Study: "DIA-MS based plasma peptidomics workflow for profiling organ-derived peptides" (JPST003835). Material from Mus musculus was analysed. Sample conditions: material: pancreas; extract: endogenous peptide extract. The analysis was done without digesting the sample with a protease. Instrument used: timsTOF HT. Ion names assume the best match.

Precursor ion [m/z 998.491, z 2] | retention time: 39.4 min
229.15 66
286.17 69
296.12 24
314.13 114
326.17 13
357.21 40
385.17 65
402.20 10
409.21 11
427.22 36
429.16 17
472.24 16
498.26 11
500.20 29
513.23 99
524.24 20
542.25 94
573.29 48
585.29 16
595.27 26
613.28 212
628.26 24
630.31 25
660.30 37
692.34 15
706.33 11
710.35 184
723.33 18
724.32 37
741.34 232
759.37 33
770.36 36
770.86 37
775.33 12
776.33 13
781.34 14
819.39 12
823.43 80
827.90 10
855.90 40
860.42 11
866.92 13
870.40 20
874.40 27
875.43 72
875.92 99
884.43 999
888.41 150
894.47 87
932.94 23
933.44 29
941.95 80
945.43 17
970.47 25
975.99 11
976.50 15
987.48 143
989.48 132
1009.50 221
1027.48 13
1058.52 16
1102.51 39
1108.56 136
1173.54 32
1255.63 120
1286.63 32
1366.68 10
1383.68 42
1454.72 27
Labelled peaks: 229.15 = y2+ +PI | 286.17 = y3+ +G | 357.21 = y4+ +A | 472.24 = y5+ +D | 573.29 = y6+ +T | 710.35 = y7+ +H | 823.43 = y8+ +I | 894.47 = y9+ +A | 1009.50 = y10+ +D | 1108.56 = y11+ +V | 1255.63 = y12+ +F | 1383.68 = y13+ +Q | 1454.72 = y14+ +A | 884.43 = y17++ +PTD | 941.95 = y18++ +D | 326.17 = b3+ +LDP | 427.22 = b4+ +T | 542.25 = b5+ +D | 613.28 = b6+ +A | 741.34 = b7+ +Q | 888.41 = b8+ +F | 987.48 = b9+ +V | 1102.51 = b10+ +D | 1173.54 = b11+ +A | 1286.63 = b12+ +I | 855.90 = b16++ | 932.94 = b18++ +GP | 1366.68 = y13-NH3+ | 875.43 = y17-H2O++ | 875.92 = y17-NH3++ | 409.21 = b4-H2O+ | 524.24 = b5-H2O+ | 595.27 = b6-H2O+ | 723.33 = b7-H2O+ | 724.32 = b7-NH3+ | 870.40 = b8-H2O+ | 585.29 = a6+ | 860.42 = a8+ | 989.48 = prec-H2O++ | 296.12 = internal-DPT-H2O | 314.13 = internal-DPT | 385.17 = internal-PTDA | 429.16 = internal-DPTD | 513.23 = internal-PTDAQ | 660.30 = internal-PTDAQF | 933.44 = b18++ isotope
Sequences that fit:
1. LDPTDAQFVDAIHTDAGPI, firm
Mods: none
Formula: C88H134N22O31
Cleavages seen: 18 of 18
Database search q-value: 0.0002
Source protein: Pancreatic triacylglycerol lipase (Pnlip, Q6P8U6)
Protein positions: 208-226
Protein's organism: Mus musculus